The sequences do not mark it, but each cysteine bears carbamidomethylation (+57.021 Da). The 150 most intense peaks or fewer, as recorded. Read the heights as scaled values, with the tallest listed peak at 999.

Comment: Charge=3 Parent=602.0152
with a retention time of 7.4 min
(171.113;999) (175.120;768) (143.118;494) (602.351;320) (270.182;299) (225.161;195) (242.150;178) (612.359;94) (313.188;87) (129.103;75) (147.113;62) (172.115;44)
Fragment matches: 175.120 [y1] | 612.359 [y5] | 171.113 [b2] | 270.182 [b3] | 143.118 [a2] | 242.150 [internal-AVA] | 313.188 [internal-AVAA] | 172.115 [b2 M+1]
Candidate: VAVAAGTAGRPAAVPPSRR
ID confidence: low
Observed mass: 1803.024 Da

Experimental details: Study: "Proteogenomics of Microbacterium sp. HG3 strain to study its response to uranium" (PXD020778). The sample was sourced from Microbacterium sp. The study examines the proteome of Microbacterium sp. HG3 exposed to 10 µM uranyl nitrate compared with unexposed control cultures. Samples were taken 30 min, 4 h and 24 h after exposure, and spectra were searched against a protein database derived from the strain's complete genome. Sample details: strain: HG3. enzyme=trypsin. Instrument = Q Exactive HF.